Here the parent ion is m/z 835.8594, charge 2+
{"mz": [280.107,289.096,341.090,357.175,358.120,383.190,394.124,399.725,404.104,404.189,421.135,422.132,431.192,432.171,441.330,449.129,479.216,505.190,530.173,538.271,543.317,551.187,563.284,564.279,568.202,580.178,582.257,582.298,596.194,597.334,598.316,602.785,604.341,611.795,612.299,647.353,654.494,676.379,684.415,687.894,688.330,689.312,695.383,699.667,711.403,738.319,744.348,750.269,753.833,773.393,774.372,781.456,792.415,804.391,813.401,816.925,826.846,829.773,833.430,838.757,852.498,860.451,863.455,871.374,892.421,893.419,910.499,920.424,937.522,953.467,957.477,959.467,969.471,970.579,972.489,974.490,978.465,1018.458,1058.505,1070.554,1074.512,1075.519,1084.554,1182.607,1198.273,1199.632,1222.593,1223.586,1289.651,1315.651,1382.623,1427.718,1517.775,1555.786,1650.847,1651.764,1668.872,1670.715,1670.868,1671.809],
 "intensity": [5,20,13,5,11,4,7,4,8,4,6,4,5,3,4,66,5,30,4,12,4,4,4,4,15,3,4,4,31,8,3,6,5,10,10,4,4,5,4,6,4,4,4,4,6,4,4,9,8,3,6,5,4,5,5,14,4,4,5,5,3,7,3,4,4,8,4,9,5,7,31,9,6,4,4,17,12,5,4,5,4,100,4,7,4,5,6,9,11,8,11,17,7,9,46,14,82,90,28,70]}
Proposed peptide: (cam)-C(cam)AC(cam)FPGFELQGDGR
Estimated confidence: likely
Observed mass: 1669.704 Da
Fragment matches:
- 404.189: y4
- 774.372: y7
- 978.465: y9
- 1075.519: y10
- 538.271: y10 2+
- 1222.593: y11
- 611.795: y11 2+
- 1382.623: y12
- 289.096: b2
- 449.129: b3
- 596.194: b4
- 750.269: b6
- 1058.505: y10-NH3
- 602.785: y11-H2O 2+
- 421.135: a3
- 568.202: a4
- 826.846: precursor-H2O 2+
- 1670.715: precursor
- 431.192: int. PGFE
- 612.299: y11 2+ M+1

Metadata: organism=Mus musculus. Experimental condition: material: bone marrow myeloma cells; treatment: immunoprecipitation with anti-YBX1 antibody; extract: YBX1 immunoprecipitate, in-gel trypsin digest. The peptides come from proteins digested with trypsin. Spectra were acquired by CID fragmentation; the instrument was Q Exactive HF.